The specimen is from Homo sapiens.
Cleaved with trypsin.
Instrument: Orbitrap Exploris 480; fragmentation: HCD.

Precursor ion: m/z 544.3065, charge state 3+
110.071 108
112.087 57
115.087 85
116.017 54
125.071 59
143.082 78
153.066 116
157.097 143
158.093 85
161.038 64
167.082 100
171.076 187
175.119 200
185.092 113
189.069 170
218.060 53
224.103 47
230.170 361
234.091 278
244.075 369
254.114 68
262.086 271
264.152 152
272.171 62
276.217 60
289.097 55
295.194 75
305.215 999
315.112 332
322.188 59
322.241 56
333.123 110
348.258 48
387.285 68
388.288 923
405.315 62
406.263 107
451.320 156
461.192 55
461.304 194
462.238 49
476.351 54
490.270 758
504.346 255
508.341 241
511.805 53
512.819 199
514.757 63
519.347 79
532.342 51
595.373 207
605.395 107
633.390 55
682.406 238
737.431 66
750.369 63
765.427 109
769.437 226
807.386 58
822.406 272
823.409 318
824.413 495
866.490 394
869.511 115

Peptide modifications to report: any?
Yes (carbamidomethylation on C1, a TMTpro tag on K4 and a TMTpro tag on K10).

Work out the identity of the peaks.
y1 at 451.32 | y2 at 508.34 | y3 at 595.37 | y4 at 682.41 | y5 at 769.44 | y6 at 866.49 | b2 at 262.09 | b3 at 333.12 | b4 at 765.43 | b2-H2O at 244.08 | b3-H2O at 315.11 | a2 at 234.09 | a4 at 737.43 | int. TAK(tmtpro) at 605.40 | intact tag at 305.22

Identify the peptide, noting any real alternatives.
C(cam)TAK(tmtpro)PSSSGK(tmtpro)
Probability: 99%

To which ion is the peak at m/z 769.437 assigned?
m/z 769.437 is y5: the last 5 residues (SSSGK), charge 1+.

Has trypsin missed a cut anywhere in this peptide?
Count: 0.

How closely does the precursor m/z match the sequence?
The m/z calculates to 544.3075, so the error is -1.8 ppm.